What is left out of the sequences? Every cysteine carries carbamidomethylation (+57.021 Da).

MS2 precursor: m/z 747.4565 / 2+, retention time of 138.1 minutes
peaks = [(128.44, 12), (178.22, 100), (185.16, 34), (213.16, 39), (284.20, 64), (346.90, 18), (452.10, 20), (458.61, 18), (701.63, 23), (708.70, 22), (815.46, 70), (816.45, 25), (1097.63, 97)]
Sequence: VLALPGKPPFLTQL - probable
Modified residues: none
Elemental formula: C73H120N16O17
Theoretical neutral mass: 1492.9017 Da
Cleavages seen: 4 of 13
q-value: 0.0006
Protein: Protein kinase C beta type (PRKCB, P05771)
Location: 393-406
Organism: Homo sapiens
Peptide ends: one end was not made by the enzyme
Order taken from the database: V1-L2, P5-K7, P8-L14
Ion assignments: y10 at 1097.63; y7 at 815.46; b3 at 284.20; b2 at 213.16; a2 at 185.16

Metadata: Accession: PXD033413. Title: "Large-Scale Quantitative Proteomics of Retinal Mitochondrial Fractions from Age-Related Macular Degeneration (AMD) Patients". Sample organism: Homo sapiens. The protein sample was treated with trypsin for digestion. The mass spectrometer was Orbitrap Fusion Lumos.